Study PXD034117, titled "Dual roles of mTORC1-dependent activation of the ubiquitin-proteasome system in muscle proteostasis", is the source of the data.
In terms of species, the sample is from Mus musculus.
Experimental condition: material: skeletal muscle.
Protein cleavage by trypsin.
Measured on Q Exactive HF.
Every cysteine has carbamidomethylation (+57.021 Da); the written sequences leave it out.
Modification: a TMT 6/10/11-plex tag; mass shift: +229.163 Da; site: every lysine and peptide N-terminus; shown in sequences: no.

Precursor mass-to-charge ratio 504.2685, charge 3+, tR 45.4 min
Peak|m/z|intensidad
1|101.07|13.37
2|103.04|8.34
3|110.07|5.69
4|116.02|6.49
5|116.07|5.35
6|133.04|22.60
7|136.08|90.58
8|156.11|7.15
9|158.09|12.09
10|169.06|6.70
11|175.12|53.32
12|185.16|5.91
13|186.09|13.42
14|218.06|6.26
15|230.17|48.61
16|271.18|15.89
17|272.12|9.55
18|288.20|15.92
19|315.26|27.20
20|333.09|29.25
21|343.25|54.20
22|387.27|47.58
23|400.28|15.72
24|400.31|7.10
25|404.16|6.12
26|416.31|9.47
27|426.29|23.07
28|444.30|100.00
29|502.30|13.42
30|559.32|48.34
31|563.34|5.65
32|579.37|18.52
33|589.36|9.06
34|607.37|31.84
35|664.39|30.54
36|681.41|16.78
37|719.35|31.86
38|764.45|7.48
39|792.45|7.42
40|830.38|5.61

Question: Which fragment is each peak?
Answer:
- 101.07: imm(Q)
- 133.04: imm(C(cam))
- 136.08: imm(Y)
- 158.09: y1-NH3
- 175.12: y1
- 186.09: int GQ
- 218.06: int CG
- 230.17: whole tag
- 271.18: y2-NH3
- 272.12: int GDV
- 288.20: y2
- 315.26: a1
- 333.09: int CGD
- 343.25: b1
- 387.27: y3
- 416.31: a2
- 426.29: b2-H2O
- 444.30: b2
- 502.30: y4
- 559.32: y5
- 579.37: a3
- 589.36: b3-H2O
- 607.37: b3
- 664.39: b4
- 719.35: y6
- 764.45: a5
- 792.45: b5
- 830.38: y7-NH3

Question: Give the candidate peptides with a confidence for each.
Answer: ITYGQCGDVLR, probability 0.99

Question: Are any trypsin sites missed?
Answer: None were missed.